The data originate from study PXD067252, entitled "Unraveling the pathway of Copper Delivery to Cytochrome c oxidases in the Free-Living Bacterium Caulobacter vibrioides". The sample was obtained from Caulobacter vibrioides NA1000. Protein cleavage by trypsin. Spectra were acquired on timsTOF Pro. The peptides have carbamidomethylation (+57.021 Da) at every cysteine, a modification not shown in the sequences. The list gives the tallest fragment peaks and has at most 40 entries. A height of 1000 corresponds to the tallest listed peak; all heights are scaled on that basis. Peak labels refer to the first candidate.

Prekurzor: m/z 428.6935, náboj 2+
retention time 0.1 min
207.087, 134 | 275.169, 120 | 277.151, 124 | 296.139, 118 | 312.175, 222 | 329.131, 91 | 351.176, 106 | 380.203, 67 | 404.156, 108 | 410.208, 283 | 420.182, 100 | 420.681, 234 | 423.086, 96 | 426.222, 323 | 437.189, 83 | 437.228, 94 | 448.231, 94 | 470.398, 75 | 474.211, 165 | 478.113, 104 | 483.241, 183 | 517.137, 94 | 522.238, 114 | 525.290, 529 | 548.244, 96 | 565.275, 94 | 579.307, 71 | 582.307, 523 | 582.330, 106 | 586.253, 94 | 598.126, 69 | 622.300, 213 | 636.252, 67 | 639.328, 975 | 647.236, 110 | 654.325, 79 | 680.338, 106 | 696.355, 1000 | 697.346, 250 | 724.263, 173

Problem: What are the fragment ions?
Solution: [(312.175, "y2"), (426.222, "y3"), (525.290, "y4"), (582.307, "y5"), (639.328, "y6"), (696.355, "y7"), (565.275, "y5-NH3"), (622.300, "y6-NH3"), (420.182, "parent-NH3++"), (351.176, "VNH internal")]

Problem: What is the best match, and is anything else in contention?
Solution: CGGGVNHR, near certain, 99%